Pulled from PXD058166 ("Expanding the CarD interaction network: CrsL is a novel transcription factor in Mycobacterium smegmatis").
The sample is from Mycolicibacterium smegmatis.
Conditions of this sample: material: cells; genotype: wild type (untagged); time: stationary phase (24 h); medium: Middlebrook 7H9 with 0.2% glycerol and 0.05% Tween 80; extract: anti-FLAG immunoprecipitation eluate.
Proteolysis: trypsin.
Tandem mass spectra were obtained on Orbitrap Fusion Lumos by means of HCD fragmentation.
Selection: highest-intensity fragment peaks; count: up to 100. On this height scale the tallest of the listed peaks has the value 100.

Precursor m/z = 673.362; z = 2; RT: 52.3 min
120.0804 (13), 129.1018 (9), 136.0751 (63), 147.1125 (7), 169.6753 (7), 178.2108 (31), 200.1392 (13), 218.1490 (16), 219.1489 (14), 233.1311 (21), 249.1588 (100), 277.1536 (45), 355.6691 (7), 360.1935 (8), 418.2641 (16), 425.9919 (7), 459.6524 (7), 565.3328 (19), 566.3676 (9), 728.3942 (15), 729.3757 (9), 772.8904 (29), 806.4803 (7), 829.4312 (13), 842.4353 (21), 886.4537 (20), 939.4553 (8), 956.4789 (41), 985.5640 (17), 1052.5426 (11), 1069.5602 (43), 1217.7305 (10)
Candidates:
1. LYLNNYFSIAK, probability 99%
Elemental formula: C65H96N14O17; Calculated mass: 1344.7078 Da; Explained intensity: 67%; Backbone bonds with an ion: 8 of 10; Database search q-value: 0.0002; Organism: Mycolicibacterium smegmatis; Observed mass: 1344.709 Da; Stretches of unproven order: L1-Y2, S8-I9
Fragment assignments:
ion	m/z
imm(F)	120.08
y1-H2O	129.10
imm(Y)	136.08
y1	147.11
y2-H2O	200.14
y2	218.15
a2	249.16
b2	277.15
y4	418.26
y5	565.33
y6	728.39
y7	842.44
y8-NH3	939.46
y8	956.48
y9-NH3	1052.54
y9	1069.56